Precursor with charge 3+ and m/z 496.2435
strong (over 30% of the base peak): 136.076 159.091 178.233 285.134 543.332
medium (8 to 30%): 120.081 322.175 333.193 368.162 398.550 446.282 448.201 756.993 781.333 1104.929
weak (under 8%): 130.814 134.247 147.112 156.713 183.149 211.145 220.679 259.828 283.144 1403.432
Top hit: FHYFEGYPLWK, firm
Mods: none | Formula: C77H95N15O16 | Precursor mass error: +0.4 ppm | Explained intensity: 74% | Cleavages seen: 7 of 10 | Protein: Purine nucleoside phosphorylase (LOC113496055, A0A7E5VS26) | Taxon: Trichoplusia ni | Neutral mass: 1485.709 Da
Matched peaks: 147.112 [y1]; 333.193 [y2]; 446.282 [y3]; 543.332 [y4]; 285.134 [b2]; 448.201 [b3]; 781.333 [b6]; 183.149 [int PL-28]; 211.145 [int PL]; 120.081 [immonium F]; 136.076 [immonium Y]; 159.091 [immonium W]

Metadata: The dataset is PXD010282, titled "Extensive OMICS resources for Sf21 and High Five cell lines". The study covers Spodoptera frugiperda and Trichoplusia ni. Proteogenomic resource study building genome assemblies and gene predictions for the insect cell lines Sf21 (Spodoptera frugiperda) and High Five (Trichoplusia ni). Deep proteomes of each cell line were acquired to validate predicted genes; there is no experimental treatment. Proteins were proteolysed with trypsin. Fragment m/z values are singly charged equivalents where a charge could be assigned, and as recorded otherwise.